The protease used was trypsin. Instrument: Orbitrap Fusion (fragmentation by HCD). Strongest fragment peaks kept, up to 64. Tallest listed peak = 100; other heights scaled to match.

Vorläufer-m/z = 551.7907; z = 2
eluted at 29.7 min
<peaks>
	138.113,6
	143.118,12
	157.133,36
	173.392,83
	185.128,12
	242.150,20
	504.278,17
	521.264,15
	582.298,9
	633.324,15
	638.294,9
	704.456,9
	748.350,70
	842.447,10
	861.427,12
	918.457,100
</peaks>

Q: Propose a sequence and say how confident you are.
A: ALGIDESRLE 0.99

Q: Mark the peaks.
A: 157.13 a2; 185.13 b2; 242.15 b3; 504.28 y4; 633.32 y5; 748.35 y6; 842.45 b8; 861.43 y7; 918.46 y8

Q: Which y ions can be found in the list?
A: y4, y5, y6, y7 and y8.

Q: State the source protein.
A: Arginine--tRNA ligase (argS, A0A0D8FYN6), residues 339 to 348.